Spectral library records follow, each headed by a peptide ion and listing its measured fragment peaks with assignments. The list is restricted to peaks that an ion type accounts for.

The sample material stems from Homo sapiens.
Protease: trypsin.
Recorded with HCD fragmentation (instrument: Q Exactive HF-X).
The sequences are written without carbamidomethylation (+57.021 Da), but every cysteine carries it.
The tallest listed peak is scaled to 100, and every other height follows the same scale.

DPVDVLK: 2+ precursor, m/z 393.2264
129.103 59 y1-H2O
130.087 50 y1-NH3
147.114 100 y1
185.094 76 a2
213.088 29 b2
260.199 40 y2
314.175 47 internal VDV
335.710 92 y6 2+
359.267 27 y3
474.295 51 y4
573.364 64 y5
Assignment confidence: very high

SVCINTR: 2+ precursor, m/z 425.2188
133.044 15 imm C(cam)
159.114 100 a2
175.120 6 y1
187.109 15 b2
216.100 1 internal NT
246.129 11 internal CI-CO
259.143 1 y2-NH3
260.107 1 internal VC
274.124 3 internal CI
276.169 2 y2
323.162 4 y5-H2O 2+
323.659 3 y5-NH3 2+
332.168 8 y5 2+
347.140 3 b3
373.186 4 y3-NH3
388.168 1 internal CIN
390.212 20 y3
503.297 20 y4
645.314 1 y5-H2O
646.305 3 y5-NH3
663.328 80 y5
Assignment confidence: very high

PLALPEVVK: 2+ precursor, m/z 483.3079
129.103 25 y1-H2O
147.114 15 y1
183.150 100 a2
211.147 34 b2
282.184 30 b3
345.249 15 y3
474.289 77 y4
571.347 57 y5
755.467 46 y7
Assignment confidence: very high

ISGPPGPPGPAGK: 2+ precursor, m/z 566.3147
129.103 16 y1-H2O
147.114 20 y1
173.130 16 a2
201.125 14 b2
204.136 26 y2
242.114 13 internal SGP
283.144 11 internal GPAG
389.220 27 y9 2+
437.746 100 y10 2+
466.256 11 y11 2+
526.299 12 y6
623.359 44 y7
680.378 14 y8
777.432 92 y9
874.482 13 y10
Assignment confidence: very high